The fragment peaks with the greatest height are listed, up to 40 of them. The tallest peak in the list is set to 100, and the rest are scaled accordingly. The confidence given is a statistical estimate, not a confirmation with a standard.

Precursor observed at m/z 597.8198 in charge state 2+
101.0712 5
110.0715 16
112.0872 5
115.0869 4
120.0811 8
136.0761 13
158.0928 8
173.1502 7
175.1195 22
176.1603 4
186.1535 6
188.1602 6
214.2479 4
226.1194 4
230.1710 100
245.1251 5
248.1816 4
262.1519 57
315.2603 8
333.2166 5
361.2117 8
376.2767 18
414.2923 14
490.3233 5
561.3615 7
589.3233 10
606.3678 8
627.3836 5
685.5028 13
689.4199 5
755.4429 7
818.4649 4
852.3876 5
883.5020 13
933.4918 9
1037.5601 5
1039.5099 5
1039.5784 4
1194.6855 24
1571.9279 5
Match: [TMT6plex]-LAFQEDSR (confidence 0.99)
Modifications: a TMT 6/10/11-plex tag on the N-terminus; Chemical formula: C49[13C]4H84N13[15N]O17; Precursor mass error: +0.6 ppm; Intensity explained: 56%; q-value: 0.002; Species: Homo sapiens; Residues whose order the peaks leave open: none
Annotated peaks: Q immonium (101.07), R-NH3 immonium (112.09), F immonium (120.08), y1-NH3+ (158.09), y1+ (175.12), intact tag (230.17), y2-NH3+ (245.13), y2+ (262.15), a1+ (315.26), b2+ (414.29), b3+ (561.36), b4+ (689.42), b5+ (818.46), y7+ (852.39), b6+ (933.49)

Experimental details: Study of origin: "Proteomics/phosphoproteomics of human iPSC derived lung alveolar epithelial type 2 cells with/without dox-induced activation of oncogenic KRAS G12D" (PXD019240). The origin of the sample is Homo sapiens. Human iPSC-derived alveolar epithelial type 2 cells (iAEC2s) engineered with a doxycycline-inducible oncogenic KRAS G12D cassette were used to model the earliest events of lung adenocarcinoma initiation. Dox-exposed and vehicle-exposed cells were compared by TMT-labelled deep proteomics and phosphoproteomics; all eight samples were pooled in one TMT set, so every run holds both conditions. The sample: strain: iPSC line with NKX2-1 GFP and SFTPC tdTomato reporters; material: iPSC-derived alveolar epithelial type 2 cells; genotype: doxycycline-inducible KRAS G12D in AAVS1; extract: whole proteome; tmt mix: doxycycline vs vehicle. Proteins were digested with trypsin. Measured on Q Exactive HF-X. The peak lists were processed by MaxQuant, which moves fragments of known charge to their 1+ m/z.